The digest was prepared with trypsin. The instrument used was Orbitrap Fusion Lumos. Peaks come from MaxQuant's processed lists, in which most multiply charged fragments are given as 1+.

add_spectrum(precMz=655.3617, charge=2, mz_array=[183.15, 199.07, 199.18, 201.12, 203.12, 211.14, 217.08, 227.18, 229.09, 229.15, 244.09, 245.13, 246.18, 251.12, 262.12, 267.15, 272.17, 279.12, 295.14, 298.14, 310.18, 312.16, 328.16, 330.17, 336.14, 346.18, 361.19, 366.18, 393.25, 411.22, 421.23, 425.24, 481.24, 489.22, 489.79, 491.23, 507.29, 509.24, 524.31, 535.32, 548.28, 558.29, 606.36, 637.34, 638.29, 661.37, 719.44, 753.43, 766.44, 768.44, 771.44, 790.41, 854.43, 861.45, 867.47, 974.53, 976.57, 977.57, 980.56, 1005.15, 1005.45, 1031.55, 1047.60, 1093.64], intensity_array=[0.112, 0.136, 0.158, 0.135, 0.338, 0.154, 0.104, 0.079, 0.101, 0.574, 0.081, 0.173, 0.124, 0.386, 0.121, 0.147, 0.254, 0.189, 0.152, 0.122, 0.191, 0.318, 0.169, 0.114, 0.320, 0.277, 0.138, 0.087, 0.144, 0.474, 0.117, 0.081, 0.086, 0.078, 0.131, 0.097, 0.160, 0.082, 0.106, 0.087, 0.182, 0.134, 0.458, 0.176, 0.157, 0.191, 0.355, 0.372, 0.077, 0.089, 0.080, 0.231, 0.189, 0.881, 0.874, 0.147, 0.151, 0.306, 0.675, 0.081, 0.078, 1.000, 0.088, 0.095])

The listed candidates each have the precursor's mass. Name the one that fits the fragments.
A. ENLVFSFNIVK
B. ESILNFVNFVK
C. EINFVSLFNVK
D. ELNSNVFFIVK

Which one? B, ESILNFVNFVK. b and y ions that find a matching peak: 2 for A, 10 for B, 2 for C and 1 for D.

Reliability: 0.99
Annotated peaks:
199.07  b2-H2O
217.08  b2
229.15  y2-NH3
246.18  y2
312.16  b3-H2O
330.17  b3
361.19  NFV internal
393.25  y3
425.24  b4-H2O
507.29  y4
606.36  y5
753.43  y6
867.47  y7
980.56  y8
1093.64  y9